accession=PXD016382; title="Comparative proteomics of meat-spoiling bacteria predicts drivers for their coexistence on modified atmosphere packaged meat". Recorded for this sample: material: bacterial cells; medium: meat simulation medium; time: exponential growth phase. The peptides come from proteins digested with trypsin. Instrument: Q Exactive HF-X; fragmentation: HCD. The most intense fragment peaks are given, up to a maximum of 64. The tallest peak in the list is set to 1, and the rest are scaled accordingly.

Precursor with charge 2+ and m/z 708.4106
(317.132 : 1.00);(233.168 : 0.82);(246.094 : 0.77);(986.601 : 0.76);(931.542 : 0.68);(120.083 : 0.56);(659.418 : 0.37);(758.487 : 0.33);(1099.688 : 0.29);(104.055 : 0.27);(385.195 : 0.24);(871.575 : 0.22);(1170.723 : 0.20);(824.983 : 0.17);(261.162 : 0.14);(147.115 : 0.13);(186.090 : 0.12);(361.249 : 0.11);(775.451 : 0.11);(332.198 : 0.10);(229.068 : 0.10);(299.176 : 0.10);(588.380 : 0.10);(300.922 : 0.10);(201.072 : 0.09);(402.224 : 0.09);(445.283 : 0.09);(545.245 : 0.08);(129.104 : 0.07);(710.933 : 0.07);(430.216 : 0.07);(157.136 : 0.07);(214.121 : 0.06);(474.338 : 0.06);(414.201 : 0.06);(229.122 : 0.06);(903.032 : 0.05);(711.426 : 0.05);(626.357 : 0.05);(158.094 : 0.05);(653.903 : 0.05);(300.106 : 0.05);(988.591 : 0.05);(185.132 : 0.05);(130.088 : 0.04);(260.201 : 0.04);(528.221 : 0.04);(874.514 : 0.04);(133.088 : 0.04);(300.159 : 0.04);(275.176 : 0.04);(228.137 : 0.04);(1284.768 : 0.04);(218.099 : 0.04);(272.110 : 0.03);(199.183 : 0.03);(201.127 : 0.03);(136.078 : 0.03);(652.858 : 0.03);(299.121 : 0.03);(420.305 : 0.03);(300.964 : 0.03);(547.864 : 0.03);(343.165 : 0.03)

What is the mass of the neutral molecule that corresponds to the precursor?
1414.807 Da, obtained as 2 × (m/z − 1.00728).

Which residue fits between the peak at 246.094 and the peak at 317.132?
A gap of 71.038 fits alanine (A), residue mass 71.037.

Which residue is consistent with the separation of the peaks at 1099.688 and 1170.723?
Observed difference: 71.035. Matching residue: alanine (A). Residue mass: 71.037.

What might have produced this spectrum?
MNAIDLVANLTLK [99%]

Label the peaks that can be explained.
immonium M 104.055
y1-H2O+ 129.104
y1-NH3+ 130.088
y1+ 147.115
internal AI-CO 157.136
internal NA-CO 158.094
internal AI 185.132
internal NA 186.090
internal ID-CO 201.127
a2+ 218.099
internal NL 228.137
b2-NH3+ 229.068
internal ID 229.122
b2+ 246.094
y2+ 260.201
b3-H2O+ 299.121
internal NAI 299.176
b3-NH3+ 300.106
internal AID 300.159
b3+ 317.132
y3+ 361.249
a4+ 402.224
internal NAID 414.201
b4+ 430.216
y4+ 474.338
b5-NH3+ 528.221
b5+ 545.245
y5+ 588.380
y6+ 659.418
y7+ 758.487
y8+ 871.575
y9+ 986.601
y10+ 1099.688
y11+ 1170.723
y12+ 1284.768